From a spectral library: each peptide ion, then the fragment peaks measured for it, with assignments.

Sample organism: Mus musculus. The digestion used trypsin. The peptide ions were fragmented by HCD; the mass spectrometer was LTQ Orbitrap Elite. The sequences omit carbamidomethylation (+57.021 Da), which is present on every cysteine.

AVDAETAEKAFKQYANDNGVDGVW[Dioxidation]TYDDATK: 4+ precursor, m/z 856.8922
126.055 31
129.102 34 y(1)-H2O
130.086 7 y(1)-NH3
133.086 13
134.993 9
136.076 16 immonium Y
138.055 100
143.118 64 a(2)
144.066 9
146.060 9
147.113 13 y(1)
157.097 7
159.091 19 immonium W
160.043 7
168.066 44
171.113 33 b(2)
174.055 28
176.020 9
178.053 39
186.076 22
187.070 7
202.050 10
203.019 24
204.087 64
210.025 27
212.041 16
226.119 7
244.129 7
244.165 7
248.160 13 y(2)
260.041 9
272.123 9 internal-GVD
286.140 31 b(3)
316.114 10 internal-DAE
319.197 17 y(3)
329.187 7
357.177 13 b(4)
366.139 17
387.152 8
427.716 11
434.225 25 y(4)
444.224 8
474.282 9
486.219 9 b(5)
549.251 29 y(5)
568.305 7
587.266 8 b(6)
603.310 8
635.855 9
712.314 42 y(6)
713.327 12
717.371 9
757.404 12
787.340 7 b(8)
803.423 11
813.361 56 y(7)
854.426 10
884.531 7
902.495 11
922.877 7
923.075 7
923.274 7
925.466 8
926.273 8
926.470 13
926.931 7 b(17)^2
927.430 14 b(17)^2+i
954.446 7
955.281 16
955.477 22
955.685 20
955.890 11
956.058 9
963.444 7
986.481 10 b(10)
1003.458 8 b(19)-H2O^2
1004.455 8
1012.471 15 b(19)^2
1013.445 14
1014.406 30 y(8)-NH3
1031.430 57 y(8)
1062.044 9
1062.303 10
1066.305 10
1102.317 8
1102.564 28
1102.818 29
1106.559 7
1120.025 8
1130.487 8
1133.547 12 b(11)
1136.599 7
1143.078 11
1143.330 19
1143.583 19
1187.523 16 y(10)
1270.692 11
1284.537 8 y(11)-H2O
1302.552 39 y(11)
1327.722 12
Confidence: fairly high, 90%